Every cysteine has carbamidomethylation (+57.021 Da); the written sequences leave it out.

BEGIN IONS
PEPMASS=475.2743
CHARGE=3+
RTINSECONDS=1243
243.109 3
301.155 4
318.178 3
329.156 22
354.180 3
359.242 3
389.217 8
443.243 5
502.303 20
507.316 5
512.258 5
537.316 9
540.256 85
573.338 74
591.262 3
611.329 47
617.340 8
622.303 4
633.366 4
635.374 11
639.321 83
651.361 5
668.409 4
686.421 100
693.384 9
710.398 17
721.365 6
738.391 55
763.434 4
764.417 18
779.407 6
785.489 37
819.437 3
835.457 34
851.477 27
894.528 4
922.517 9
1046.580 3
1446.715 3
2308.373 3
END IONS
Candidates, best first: {"RGDPNVVIALAGNK": 0.99}
PTMs: none
Calculated mass: 1422.7943 Da
Precursor error: +4.7 ppm
Matched intensity: 81%
Cleavages seen: 8 of 13
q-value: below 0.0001
Order not fixed by the main ion series: R1-D3, P4-N5, G12-K14
Ion assignments:
* 243.109 = internal-AGN
* 301.155 = y3-17
* 318.178 = y3
* 329.156 = b3
* 389.217 = y4
* 502.303 = y5
* 512.258 = a5
* 540.256 = b5
* 573.338 = y6
* 611.329 = a6
* 622.303 = b6-17
* 639.321 = b6
* 686.421 = y7
* 710.398 = a7
* 721.365 = b7-17
* 738.391 = b7
* 785.489 = y8
* 851.477 = b8
* 922.517 = b9

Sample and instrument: The analysed material came from Phytophthora nicotianae. Digested with trypsin. The peptides were measured on timsTOF Pro.